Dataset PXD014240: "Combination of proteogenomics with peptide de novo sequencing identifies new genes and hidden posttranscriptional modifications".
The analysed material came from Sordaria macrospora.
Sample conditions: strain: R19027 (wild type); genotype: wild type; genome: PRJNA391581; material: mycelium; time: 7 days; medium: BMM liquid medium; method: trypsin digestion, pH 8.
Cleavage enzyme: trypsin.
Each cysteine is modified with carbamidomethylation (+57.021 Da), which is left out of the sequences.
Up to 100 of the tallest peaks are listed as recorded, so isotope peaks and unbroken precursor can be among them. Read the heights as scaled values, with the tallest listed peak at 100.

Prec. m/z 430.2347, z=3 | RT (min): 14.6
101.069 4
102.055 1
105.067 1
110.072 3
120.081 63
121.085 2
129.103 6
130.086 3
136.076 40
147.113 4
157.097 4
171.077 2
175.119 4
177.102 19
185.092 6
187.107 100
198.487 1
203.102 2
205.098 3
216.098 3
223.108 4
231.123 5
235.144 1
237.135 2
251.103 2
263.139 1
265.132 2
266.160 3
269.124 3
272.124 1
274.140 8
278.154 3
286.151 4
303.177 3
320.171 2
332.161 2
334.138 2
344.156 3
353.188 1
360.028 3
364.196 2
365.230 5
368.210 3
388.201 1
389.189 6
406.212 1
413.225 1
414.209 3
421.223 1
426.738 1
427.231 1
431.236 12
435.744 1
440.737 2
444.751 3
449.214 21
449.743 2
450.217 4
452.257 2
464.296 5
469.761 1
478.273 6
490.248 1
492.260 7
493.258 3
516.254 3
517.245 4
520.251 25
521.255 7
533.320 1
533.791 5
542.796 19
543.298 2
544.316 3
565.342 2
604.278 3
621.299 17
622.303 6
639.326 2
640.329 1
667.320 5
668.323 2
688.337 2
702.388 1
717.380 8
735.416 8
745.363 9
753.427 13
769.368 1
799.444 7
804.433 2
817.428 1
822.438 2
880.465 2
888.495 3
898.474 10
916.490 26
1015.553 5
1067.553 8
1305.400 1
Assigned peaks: H immonium = 110.072, Y immonium = 136.076, int SP-28 = 157.097, int SP = 185.092, y2 = 187.107, int TT = 203.102, int SY-28 = 223.108, int YV-28 = 235.144, int HV = 237.135, int SY = 251.103, int YV = 263.139, b2 = 266.160, y3 = 274.140, b3 = 365.230, b7-18^2 = 368.210, b8-18^2 = 449.743, b4 = 464.296, b10-18^2 = 542.796, b10-18^2 13C = 543.298, b5 = 565.342, b7-18 = 735.416, b7 = 753.427, a8 = 888.495, b8-18 = 898.474, b8 = 916.490, b9 = 1015.553
Top candidate: KHVVTTSYVSPA, confident, 99%
Modified residues: none
Monoisotopic mass: 1287.6823 Da
Error: -0.0 ppm
Share of listed intensity explained: 44%
From protein: Saccharopine dehydrogenase [NADP(+), L-glutamate-forming] (SMACR_02595, A0A8S9A061)
Residues whose order the peaks leave open: K1-H2, T6-S7, P11-A12